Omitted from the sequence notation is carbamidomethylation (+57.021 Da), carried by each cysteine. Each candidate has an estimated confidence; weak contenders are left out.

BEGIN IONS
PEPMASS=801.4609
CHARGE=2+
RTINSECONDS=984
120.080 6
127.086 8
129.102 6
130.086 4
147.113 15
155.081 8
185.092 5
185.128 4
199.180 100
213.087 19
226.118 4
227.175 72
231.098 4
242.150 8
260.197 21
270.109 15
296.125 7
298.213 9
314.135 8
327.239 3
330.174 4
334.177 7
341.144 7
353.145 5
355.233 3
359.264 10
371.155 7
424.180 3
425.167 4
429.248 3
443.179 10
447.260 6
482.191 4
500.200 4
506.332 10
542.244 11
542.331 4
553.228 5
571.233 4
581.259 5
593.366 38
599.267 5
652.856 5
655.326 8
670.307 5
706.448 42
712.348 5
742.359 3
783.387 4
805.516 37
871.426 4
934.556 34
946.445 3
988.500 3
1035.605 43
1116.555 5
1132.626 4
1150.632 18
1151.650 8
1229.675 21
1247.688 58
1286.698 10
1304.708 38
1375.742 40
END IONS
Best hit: LLAGPDTEVLSFVLK, 0.99
Modifications: none
Calculated monoisotopic mass: 1600.9076 Da
Error: -0.2 ppm
Intensity explained: 90%
Bonds covered: 13 of 14
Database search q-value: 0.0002
Explained peaks:
* 120.08 = immonium F
* 127.09 = internal-GP-CO
* 129.10 = y1-H2O
* 130.09 = y1-NH3
* 147.11 = y1
* 155.08 = internal-GP
* 185.09 = internal-PD-CO
* 185.13 = internal-LA
* 199.18 = a2
* 213.09 = internal-PD
* 226.12 = internal-AGP
* 227.18 = b2
* 231.10 = internal-TE
* 242.15 = internal-LAG
* 260.20 = y2
* 270.11 = internal-GPD
* 296.13 = internal-PDT-H2O
* 298.21 = b3
* 314.14 = internal-PDT
* 327.24 = a4
* 334.18 = internal-SFV
* 341.14 = internal-AGPD
* 355.23 = b4
* 359.26 = y3
* 371.16 = internal-GPDT
* 443.18 = internal-PDTE
* 447.26 = internal-VLSF
* 506.33 = y4
* 542.24 = internal-PDTEV
* 593.37 = y5
* 652.86 = y12++
* 655.33 = internal-PDTEVL
* 706.45 = y6
* 805.52 = y7
* 934.56 = y8
* 1035.61 = y9
* 1132.63 = y10-H2O
* 1150.63 = y10
* 1229.68 = y11-H2O
* 1247.69 = y11
* 1286.70 = y12-H2O
* 1304.71 = y12
* 1375.74 = y13

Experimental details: Protease: trypsin. Measurements were performed with Orbitrap Fusion Lumos as the instrument.